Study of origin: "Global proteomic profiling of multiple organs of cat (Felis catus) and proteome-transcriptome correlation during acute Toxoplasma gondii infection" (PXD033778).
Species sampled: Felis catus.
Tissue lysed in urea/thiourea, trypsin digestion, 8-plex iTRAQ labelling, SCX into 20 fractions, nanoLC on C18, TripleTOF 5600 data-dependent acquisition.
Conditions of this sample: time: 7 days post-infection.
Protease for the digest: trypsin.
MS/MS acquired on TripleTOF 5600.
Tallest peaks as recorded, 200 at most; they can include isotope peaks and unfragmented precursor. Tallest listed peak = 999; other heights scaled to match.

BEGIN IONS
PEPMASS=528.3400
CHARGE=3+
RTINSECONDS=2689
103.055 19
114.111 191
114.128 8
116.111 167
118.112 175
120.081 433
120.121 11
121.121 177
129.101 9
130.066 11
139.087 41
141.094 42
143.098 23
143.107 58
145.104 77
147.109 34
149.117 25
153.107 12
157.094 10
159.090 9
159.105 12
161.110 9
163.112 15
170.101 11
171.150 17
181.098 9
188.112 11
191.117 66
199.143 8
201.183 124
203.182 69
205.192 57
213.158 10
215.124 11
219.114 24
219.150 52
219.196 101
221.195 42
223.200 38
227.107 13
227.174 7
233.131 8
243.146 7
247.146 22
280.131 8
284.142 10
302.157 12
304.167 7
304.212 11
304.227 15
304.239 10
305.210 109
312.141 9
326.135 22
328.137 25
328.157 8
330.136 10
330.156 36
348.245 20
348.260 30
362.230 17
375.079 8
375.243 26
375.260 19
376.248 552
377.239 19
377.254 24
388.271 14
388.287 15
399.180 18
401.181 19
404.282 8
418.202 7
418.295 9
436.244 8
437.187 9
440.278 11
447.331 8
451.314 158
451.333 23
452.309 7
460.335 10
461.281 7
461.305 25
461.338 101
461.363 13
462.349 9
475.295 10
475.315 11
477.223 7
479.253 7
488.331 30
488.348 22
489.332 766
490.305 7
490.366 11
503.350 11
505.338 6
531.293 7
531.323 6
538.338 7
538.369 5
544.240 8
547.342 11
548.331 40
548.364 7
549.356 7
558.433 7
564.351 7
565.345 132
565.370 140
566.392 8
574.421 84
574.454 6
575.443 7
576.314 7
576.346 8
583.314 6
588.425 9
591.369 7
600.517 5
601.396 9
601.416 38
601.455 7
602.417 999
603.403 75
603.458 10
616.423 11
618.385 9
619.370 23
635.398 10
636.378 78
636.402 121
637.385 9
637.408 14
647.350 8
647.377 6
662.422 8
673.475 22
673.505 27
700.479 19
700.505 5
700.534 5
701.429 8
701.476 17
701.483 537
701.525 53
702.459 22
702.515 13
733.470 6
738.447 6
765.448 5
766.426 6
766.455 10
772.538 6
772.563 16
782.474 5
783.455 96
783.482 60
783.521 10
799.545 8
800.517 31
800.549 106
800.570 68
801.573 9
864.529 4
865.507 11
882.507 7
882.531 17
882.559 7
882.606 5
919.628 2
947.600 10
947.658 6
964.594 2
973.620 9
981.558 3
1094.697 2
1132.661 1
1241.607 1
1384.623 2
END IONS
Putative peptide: (+304.21)-AILVVFANK(+304.21)
Posterior probability: 0.99
Formula: C61[13C]14H127N17[15N]2O17
Theoretical neutral mass: 1582.0068 Da
Matched intensity: 59%
Cleavages seen: 7 of 8
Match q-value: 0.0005
From protein: ADP ribosylation factor like GTPase 1 (ARL1, A0ABI7YNE4)
Taxon: Felis catus
Precursor neutral mass: 1581.998 Da
Annotated peaks: b3+ = 602.42, b2+ = 489.33, b1+ = 376.25, b4+ = 701.48, reporter ion = 114.11, reporter ion = 121.12, reporter ion = 118.11, reporter ion = 116.11, y1+ = 451.31, y3+ = 636.40, whole tag = 305.21, b5+ = 800.55, a2+ = 461.34, y4+ = 783.46, a3+ = 574.42, FA-CO internal = 191.12, y2-NH3+ = 548.33, b1+ M+1 = 377.25, FA internal = 219.11, y3-NH3+ = 619.37, VV-CO internal = 171.15, y5+ = 882.53, y3+ M+1 = 637.41, y5-NH3+ = 865.51, reporter ion = 120.12, LV internal = 213.16, y3-H2O+ = 618.39, VV internal = 199.14, IL internal = 227.17, y4-NH3+ = 766.43, y4-H2O+ = 765.45, y7+ = 1094.70